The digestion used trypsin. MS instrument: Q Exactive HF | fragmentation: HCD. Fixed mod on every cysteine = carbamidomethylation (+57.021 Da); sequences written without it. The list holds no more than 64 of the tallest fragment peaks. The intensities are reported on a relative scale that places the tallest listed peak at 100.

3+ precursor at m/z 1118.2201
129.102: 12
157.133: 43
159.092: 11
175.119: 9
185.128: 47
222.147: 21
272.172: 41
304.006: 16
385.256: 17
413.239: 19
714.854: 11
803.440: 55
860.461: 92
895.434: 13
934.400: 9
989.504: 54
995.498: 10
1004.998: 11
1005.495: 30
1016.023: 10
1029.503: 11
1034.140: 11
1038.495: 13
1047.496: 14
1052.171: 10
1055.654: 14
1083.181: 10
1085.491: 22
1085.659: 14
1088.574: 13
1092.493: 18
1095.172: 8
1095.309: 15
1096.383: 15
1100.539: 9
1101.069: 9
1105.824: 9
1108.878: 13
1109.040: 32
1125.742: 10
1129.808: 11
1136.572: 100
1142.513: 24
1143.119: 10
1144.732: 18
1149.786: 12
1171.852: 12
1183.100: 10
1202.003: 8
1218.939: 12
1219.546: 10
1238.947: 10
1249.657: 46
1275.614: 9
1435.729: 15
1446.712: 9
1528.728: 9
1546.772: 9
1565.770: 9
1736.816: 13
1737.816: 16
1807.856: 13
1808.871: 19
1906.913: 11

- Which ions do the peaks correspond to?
  175.119 -> y1 +R, 272.172 -> y2 +P, 385.256 -> y3 +I, 803.440 -> y7, 860.461 -> y8 +G, 989.504 -> y9 +E, 1136.572 -> y10 +F, 1249.657 -> y11 +L, 1435.729 -> y12 +W, 1736.816 -> y15 +GDE, 1807.856 -> y16 +A, 185.128 -> b2 +AL, 413.239 -> b4 +LD, 1047.496 -> b9, 1219.546 -> b11 +GD, 1446.712 -> b13 +KV, 1109.040 -> b20^2+, 1275.614 -> b23^2+ +FEG, 1546.772 -> y13-H2O, 895.434 -> y16-H2O^2+, 714.854 -> b13-H2O^2+, 157.133 -> a2, 159.092 -> imm(W), 1737.816 -> y15 13C, 1808.871 -> y16 13C

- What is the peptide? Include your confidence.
  ALLDFEDKDGDKVVAGDEWLFEGPGTYIPR
How sure: very high, 99%

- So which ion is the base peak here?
  m/z: 1136.572 | Ion: y10 | Description: the last 10 residues (FEGPGTYIPR), charge 1+

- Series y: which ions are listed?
  y1, y2, y3, y7, y8, y9, y10, y11, y12, y15 and y16.